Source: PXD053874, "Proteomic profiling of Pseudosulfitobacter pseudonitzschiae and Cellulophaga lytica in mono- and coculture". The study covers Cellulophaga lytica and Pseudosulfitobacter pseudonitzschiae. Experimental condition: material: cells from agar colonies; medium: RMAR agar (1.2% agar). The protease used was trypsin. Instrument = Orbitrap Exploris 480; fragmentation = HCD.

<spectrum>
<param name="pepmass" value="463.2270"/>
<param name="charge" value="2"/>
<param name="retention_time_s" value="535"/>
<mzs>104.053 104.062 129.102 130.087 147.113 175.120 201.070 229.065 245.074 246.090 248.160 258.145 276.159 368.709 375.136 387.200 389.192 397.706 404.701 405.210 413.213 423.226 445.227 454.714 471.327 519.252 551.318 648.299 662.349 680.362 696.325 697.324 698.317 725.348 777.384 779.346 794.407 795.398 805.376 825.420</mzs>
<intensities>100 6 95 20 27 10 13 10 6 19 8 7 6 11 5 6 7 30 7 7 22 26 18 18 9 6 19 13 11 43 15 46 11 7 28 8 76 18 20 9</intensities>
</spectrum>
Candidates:
- MNEKFEK | secure
Elemental formula: C40H64N10O13S | Calculated monoisotopic mass: 924.4375 Da | Share of listed intensity explained: 68% | Bonds covered: 6 of 6 | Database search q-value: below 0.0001 | Protein match: Na(+)-translocating NADH-quinone reductase subunit C (nqrC, F0RB63) | Location: 39-45 | Taxon: Cellulophaga lytica | Measured neutral mass: 924.439 Da | Order not fixed by the main ion series: none
Annotated peaks: y(1)+ 147.11, y(2)+ 276.16, y(3)+ 423.23, y(4)+ 551.32, y(5)+ 680.36, y(6)+ 794.41, y(6)++ 397.71, b(2)+ 246.09, b(3)+ 375.14, b(6)+ 779.35, y(1)-H2O+ 129.10, y(1)-NH3+ 130.09, y(2)-H2O+ 258.15, y(3)-H2O+ 405.21, y(5)-H2O+ 662.35, y(6)-NH3+ 777.38, y(6)-NH3++ 389.19, b(2)-NH3+ 229.07, precursor-NH3++ 454.71, M immonium 104.05